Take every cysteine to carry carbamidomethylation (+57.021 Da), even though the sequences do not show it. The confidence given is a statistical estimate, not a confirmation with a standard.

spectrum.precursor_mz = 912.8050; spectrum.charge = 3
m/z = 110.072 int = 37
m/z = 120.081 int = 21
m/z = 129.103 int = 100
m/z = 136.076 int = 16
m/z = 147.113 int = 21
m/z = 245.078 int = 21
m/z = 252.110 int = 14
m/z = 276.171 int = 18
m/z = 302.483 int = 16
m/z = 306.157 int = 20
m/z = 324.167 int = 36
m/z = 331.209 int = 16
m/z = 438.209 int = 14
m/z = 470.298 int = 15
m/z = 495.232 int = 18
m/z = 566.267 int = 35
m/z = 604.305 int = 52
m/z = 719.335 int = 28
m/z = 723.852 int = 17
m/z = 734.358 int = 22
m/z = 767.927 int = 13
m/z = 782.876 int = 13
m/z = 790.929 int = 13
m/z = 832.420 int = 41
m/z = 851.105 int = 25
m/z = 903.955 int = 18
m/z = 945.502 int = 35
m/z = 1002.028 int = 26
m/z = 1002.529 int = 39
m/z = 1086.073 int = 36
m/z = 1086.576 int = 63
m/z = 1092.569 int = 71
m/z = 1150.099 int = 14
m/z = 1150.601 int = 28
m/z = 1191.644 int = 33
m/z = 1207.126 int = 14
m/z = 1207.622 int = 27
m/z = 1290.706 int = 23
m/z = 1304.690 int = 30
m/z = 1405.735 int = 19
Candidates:
- SVHNGAPAPVSGEKDVVFLLDGSEGVR (prob. 0.99)
Modified residues: none
Chemical formula: C119H190N34O40
Calculated monoisotopic mass: 2735.3879 Da
Precursor error: +1.9 ppm
Matched intensity: 71%
Backbone bonds with an ion: 14 of 26
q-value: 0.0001
Source protein: Collagen alpha-3(VI) chain (COL6A3, P12111)
Location: 1015-1041
Species: Homo sapiens
Measured neutral mass: 2735.393 Da
Order not shown by the fragments: S1-H3, P7-A8, P9-K14, G22-E24, G25-R27
Marked peaks: {"331.21": "y3", "604.31": "y6", "719.34": "y7", "832.42": "y8", "945.50": "y9", "1092.57": "y10", "1191.64": "y11", "1290.71": "y12", "1405.74": "y13", "1002.03": "y19++", "1086.07": "y21++", "1150.10": "y23++", "1207.13": "y24++", "324.17": "b3", "438.21": "b4", "495.23": "b5", "566.27": "b6", "734.36": "b8", "723.85": "b15++", "306.16": "b3-H2O", "252.11": "HN internal", "110.07": "imm(H)", "120.08": "imm(F)", "1002.53": "y19++ isotope", "1086.58": "y21++ isotope", "1150.60": "y23++ isotope", "1207.62": "y24++ isotope"}

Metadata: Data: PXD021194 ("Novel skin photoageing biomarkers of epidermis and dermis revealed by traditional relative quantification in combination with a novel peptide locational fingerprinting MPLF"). Source organism: Homo sapiens. Protease used: trypsin. Measurements were performed with Q Exactive as the instrument.